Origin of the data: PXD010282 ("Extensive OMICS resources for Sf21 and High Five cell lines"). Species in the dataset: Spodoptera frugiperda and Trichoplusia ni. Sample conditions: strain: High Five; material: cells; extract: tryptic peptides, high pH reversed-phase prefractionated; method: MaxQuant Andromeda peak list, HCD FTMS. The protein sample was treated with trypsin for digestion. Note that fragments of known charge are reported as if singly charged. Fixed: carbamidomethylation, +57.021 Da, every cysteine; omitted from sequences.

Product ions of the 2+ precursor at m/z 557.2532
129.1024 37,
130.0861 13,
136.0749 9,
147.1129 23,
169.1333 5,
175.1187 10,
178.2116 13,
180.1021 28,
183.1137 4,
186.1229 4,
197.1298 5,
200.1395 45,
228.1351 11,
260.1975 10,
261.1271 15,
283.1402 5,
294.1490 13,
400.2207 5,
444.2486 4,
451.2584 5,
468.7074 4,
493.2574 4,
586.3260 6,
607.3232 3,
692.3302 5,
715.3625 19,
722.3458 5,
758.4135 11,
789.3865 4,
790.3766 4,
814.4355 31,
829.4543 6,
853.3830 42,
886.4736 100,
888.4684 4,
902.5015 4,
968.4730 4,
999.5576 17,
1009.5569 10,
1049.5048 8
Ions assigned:
m/z 147.1129: y1 +K
m/z 294.1490: y2 +M(+15.99)
m/z 607.3232: y5 +AEI
m/z 722.3458: y6 +D
m/z 853.3830: y7 +M
m/z 261.1271: b2 +LM(+15.99)
m/z 129.1024: y1-H2O
m/z 130.0861: y1-NH3
m/z 789.3865: y7-CH4SO
m/z 197.1298: b2-CH4SO
Peptide: LM(+15.99)MDAEIM(+15.99)K
Probability: 99%
Mods: oxidation on M2 and oxidation on M8 | Precursor mass error: +0.2 ppm | Share of listed intensity explained: 29% | Measured neutral mass: 1112.492 Da | Residues the ladder does not order: L1-M2, A5-I7